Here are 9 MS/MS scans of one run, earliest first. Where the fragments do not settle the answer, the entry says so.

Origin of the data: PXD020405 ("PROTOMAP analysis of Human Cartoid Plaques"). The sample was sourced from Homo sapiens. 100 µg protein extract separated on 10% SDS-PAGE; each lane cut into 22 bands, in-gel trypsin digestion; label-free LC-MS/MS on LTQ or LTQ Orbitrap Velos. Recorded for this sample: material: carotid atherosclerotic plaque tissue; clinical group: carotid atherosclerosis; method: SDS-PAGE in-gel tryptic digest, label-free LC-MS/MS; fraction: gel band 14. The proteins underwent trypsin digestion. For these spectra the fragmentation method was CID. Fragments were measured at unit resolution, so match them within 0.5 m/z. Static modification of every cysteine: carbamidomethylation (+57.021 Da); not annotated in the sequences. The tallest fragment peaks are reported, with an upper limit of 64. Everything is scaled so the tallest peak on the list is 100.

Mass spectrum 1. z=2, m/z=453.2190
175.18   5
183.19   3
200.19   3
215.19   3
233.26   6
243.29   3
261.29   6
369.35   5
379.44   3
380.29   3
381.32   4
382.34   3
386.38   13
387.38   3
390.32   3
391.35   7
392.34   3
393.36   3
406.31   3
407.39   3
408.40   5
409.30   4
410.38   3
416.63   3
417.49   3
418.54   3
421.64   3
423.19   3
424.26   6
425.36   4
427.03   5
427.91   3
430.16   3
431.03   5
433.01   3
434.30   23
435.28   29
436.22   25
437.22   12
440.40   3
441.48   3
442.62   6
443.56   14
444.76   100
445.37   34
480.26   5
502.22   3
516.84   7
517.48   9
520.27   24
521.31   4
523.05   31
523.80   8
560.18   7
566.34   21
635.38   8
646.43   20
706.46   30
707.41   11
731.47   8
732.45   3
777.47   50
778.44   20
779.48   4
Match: KAADESER 99%
Error: -1.7 ppm | Stretches of unproven order: S6-E7
Assignments: {"y1": 175.18, "b2-NH3": 183.19, "b2": 200.19, "a3": 243.29, "b4-NH3": 369.35, "b4": 386.38, "b4 13C": 387.38, "y3": 391.35, "y4": 520.27, "y4 13C": 521.31, "y5": 635.38, "y6": 706.46, "y6 13C": 707.41, "b7": 731.47, "b7 13C": 732.45, "y7": 777.47, "y7 13C": 778.44}

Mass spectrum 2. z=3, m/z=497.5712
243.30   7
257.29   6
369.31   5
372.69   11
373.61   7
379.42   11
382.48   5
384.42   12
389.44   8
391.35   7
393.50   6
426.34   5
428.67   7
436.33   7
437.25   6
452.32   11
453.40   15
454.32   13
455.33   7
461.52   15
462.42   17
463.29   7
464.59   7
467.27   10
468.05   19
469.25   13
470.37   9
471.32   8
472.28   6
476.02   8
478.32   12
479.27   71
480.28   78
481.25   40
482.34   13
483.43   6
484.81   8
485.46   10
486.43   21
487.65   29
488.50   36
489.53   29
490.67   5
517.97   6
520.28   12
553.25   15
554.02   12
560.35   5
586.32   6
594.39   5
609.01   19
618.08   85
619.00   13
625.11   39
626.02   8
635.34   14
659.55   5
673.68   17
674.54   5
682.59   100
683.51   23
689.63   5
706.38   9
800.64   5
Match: LEE(+14.02)AEKAADESER 45%; LE(+14.02)EAEKAADESER 35%; LEEAE(+14.02)KAADESER 10%
Same sequence; the site is what is uncertain.
Assignments (first sequence): {"b2": 243.30, "b7-H2O²⁺": 384.42, "y7²⁺": 389.44, "y3": 391.35, "y8²⁺": 453.40, "b9²⁺": 486.43, "y9²⁺": 517.97, "y4": 520.28, "y10²⁺": 553.25, "b5": 586.32, "b11²⁺": 594.39, "y11²⁺": 625.11, "y5": 635.34, "y6": 706.38}

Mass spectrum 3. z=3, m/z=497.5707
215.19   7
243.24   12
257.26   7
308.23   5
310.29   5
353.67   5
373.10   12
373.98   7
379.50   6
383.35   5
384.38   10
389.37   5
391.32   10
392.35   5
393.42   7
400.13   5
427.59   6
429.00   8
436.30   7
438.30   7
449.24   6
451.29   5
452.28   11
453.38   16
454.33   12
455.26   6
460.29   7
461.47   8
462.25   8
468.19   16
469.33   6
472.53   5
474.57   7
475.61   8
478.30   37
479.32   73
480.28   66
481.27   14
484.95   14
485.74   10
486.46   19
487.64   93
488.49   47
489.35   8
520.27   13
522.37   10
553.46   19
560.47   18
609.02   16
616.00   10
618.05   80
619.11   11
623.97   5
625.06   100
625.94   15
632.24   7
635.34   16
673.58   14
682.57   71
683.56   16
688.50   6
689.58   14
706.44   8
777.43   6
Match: LEE(+14.02)AEKAADESER 35%; LEEAE(+14.02)KAADESER 30%; LEEAEK(+14.02)AADESER 15%; LE(+14.02)EAEKAADESER 10%
Same sequence; the site is what is uncertain.
Assignments (first sequence): {"a2": 215.19, "b2": 243.24, "y6²⁺": 353.67, "b7-H2O²⁺": 384.38, "y7²⁺": 389.37, "y3": 391.32, "b7²⁺": 393.42, "b8²⁺": 429.00, "y8²⁺": 453.38, "b9²⁺": 486.46, "y4": 520.27, "y10²⁺": 553.46, "y11²⁺": 625.06, "y5": 635.34, "y12²⁺": 689.58, "y6": 706.44, "y7": 777.43}

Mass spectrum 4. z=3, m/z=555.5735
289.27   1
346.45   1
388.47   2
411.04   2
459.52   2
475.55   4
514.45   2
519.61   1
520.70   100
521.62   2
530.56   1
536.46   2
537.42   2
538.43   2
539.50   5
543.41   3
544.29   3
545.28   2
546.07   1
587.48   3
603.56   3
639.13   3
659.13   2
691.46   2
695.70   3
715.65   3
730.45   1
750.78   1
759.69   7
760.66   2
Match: LDPSSSEEESDEIVE 60%
Assignments: no assignments

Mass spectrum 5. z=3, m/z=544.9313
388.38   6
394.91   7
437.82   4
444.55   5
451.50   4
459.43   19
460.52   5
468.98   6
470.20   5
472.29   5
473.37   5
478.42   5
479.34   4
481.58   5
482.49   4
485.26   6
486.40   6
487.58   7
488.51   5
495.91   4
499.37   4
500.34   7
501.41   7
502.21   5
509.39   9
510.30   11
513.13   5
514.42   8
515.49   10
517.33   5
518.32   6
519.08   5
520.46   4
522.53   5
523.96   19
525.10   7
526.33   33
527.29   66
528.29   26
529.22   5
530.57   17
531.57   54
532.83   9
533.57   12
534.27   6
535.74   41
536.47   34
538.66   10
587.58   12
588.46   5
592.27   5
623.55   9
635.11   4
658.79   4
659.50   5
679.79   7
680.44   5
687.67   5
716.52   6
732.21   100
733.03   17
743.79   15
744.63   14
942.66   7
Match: CKQLEEEQQ(+0.98)ALQK 50%; CKQLEEEQ(+0.98)QALQK 35%
Same sequence; the site is what is uncertain.
Species: Homo sapiens
Assignments (first sequence): {"y3": 388.38, "y4 or b7²⁺": 459.43, "b9²⁺": 587.58, "b10²⁺": 623.55, "y6": 716.52, "b12²⁺": 743.79}

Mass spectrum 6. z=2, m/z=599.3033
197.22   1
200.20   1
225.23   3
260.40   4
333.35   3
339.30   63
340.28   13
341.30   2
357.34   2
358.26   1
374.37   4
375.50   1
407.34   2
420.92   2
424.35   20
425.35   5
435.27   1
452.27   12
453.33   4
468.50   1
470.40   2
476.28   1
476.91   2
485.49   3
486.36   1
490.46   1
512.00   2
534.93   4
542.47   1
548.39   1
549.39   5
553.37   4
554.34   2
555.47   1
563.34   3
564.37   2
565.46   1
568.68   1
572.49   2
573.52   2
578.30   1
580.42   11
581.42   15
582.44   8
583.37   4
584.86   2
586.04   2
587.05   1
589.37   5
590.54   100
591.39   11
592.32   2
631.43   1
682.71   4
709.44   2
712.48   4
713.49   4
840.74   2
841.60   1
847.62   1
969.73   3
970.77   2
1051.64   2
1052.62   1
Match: EVEKYSESVK 99%
Error: -0.4 ppm | Species: Homo sapiens | Stretches of unproven order: S6-E7, S8-K10
Assignments: {"y3": 333.35, "y7²⁺": 420.92, "b7-H2O²⁺": 424.35, "y8²⁺": 485.49, "y9²⁺": 534.93, "y5": 549.39, "precursor-H2O²⁺": 590.54, "y6": 712.48, "y8": 969.73, "y8 13C": 970.77}

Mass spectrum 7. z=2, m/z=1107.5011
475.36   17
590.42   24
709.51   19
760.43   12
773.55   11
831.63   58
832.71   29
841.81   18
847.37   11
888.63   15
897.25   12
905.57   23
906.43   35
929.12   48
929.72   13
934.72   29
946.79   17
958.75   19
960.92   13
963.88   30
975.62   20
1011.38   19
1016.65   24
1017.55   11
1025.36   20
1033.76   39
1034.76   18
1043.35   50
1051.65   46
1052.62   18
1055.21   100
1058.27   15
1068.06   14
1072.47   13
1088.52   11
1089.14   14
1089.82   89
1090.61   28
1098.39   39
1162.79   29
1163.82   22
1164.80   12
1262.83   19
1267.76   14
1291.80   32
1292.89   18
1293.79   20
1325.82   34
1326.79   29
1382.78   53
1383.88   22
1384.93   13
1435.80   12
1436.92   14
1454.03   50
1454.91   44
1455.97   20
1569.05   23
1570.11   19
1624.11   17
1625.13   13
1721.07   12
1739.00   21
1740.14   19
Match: GTEDELDKYSEDLKDAQEK selected as M+1 50%; GTEDELDKYSEDLKDAQ(+0.98)EK 20%
Either deamidation, or the instrument picked a heavier isotope.
Assignments (first sequence): {"y4": 475.36, "y5": 590.42, "b7": 760.43, "y7": 831.63, "y7 13C": 832.71, "y14²⁺": 841.81, "b8": 888.63, "y15²⁺": 906.43, "y8-NH3": 929.72, "y8": 946.79, "y16²⁺": 963.88, "b9": 1051.65, "b9 13C": 1052.62, "precursor-H2O²⁺": 1098.39, "y10": 1162.79, "y10 13C": 1163.82, "b11": 1267.76, "y11": 1325.82, "y11 13C": 1326.79, "b12": 1382.78, "b12 13C": 1383.88, "y12-NH3": 1436.92, "y12": 1454.03, "y12 13C": 1454.91, "y13": 1569.05, "y13 13C": 1570.11, "b15": 1739.00, "b15 13C": 1740.14}

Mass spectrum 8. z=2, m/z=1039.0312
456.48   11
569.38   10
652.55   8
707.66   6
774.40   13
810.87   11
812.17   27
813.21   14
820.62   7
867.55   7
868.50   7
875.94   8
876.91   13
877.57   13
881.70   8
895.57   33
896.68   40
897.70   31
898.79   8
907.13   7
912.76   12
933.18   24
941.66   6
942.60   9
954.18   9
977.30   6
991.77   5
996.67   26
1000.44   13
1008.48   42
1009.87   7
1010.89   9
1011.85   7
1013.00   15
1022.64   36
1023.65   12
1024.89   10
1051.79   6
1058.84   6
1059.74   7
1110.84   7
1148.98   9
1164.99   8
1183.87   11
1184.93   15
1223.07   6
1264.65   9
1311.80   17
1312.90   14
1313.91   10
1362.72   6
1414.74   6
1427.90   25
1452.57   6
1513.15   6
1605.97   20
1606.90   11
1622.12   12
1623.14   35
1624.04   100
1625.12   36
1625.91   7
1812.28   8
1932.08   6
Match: no peptide assigned

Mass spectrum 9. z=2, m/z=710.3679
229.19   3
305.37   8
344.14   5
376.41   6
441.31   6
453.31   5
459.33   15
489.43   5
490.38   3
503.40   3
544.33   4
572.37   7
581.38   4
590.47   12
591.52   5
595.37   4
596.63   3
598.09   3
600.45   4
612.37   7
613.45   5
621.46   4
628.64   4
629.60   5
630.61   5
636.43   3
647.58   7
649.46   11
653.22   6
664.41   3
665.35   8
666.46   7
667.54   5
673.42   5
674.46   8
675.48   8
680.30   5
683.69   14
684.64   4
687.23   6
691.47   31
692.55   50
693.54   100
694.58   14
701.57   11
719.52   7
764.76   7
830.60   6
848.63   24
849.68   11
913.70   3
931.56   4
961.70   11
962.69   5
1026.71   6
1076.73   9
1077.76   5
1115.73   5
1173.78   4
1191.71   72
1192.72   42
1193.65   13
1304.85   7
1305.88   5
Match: not identified